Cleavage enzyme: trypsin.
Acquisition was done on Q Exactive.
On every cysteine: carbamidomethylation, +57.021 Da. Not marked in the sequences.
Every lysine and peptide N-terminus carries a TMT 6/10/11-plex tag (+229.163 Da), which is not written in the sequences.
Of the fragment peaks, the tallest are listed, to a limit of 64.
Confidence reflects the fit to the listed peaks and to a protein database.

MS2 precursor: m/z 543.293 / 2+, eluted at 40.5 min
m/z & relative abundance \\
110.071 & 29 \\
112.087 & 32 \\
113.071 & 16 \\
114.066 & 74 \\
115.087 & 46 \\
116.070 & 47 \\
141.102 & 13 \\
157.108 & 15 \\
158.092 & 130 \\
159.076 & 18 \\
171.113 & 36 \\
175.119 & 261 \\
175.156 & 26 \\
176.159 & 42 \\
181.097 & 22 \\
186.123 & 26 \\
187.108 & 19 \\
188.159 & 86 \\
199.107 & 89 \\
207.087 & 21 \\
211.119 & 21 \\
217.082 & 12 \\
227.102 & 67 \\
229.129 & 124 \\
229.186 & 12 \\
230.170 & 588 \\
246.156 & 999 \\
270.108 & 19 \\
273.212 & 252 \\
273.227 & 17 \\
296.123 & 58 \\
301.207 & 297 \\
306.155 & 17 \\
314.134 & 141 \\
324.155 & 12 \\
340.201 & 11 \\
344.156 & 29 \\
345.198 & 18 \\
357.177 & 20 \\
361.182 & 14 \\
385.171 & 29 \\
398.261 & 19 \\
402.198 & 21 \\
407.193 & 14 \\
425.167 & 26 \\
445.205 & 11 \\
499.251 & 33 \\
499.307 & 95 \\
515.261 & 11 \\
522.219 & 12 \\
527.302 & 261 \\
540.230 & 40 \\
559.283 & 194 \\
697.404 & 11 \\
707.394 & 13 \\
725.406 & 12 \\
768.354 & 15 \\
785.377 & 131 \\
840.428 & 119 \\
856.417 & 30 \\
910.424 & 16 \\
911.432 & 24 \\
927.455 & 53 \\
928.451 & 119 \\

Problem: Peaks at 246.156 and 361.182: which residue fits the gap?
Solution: Gap: 115.026 | Match: aspartate (D) | Residue mass: 115.027

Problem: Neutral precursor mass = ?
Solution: The m/z less the proton mass (1.00728), all multiplied by 2, is 1084.571 Da.

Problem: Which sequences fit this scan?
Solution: APEPTDAR, probability 0.99

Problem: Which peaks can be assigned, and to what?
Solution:
112.087,immonium R-NH3
157.108,y1-H2O
158.092,y1-NH3
171.113,int PT-CO
175.119,y1
181.097,int PT-H2O
199.107,int PT
217.082,int TD
227.102,int PE
229.129,y2-NH3
230.170,whole tag
246.156,y2
273.212,a1
296.123,int PTD-H2O
301.207,b1
314.134,int PTD
324.155,int PEP
344.156,y3-NH3
361.182,y3
385.171,int PTDA
398.261,b2
445.205,y4-NH3
499.307,a3
527.302,b3
540.230,int PEPTD
559.283,y5
697.404,a5
707.394,b5-H2O
725.406,b5
768.354,y7-NH3
785.377,y7
840.428,b6